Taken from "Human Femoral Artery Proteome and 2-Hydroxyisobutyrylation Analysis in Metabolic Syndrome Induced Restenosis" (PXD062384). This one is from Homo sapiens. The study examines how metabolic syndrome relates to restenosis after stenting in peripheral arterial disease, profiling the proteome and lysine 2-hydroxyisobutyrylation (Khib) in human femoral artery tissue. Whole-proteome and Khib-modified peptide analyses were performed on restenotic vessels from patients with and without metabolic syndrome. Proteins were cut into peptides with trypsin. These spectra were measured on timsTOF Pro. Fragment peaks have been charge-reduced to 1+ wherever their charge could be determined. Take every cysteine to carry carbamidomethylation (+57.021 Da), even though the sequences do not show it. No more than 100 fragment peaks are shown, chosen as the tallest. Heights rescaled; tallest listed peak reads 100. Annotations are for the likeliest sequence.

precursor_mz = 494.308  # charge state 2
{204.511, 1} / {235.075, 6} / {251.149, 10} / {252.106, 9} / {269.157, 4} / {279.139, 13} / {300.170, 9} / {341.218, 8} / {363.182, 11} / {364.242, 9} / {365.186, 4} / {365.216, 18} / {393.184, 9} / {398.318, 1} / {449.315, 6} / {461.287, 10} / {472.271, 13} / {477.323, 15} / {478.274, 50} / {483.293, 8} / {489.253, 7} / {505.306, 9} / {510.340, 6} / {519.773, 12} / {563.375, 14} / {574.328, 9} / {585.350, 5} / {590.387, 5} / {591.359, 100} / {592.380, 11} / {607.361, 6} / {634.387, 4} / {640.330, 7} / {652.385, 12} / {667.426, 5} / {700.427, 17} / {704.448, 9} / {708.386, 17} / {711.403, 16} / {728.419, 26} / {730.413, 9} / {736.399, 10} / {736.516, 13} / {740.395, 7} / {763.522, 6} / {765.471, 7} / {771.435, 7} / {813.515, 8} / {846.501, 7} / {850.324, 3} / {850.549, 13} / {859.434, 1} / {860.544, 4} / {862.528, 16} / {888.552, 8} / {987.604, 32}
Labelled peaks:
  510.340 y4
  736.516 y6
  850.549 y7
  252.106 b2
  478.274 b4
  591.359 b5
  728.419 b6
  574.328 b5-NH3
  711.403 b6-NH3
  700.427 a6
  987.604 precursor
  341.218 int. NLL
Peptide matches:
1) HNLLLHLK, 0.95
Calculated mass: 986.6025 Da | Bonds covered: 5 of 7 | Observed mass: 986.601 Da | Residues the ladder does not order: L7-K8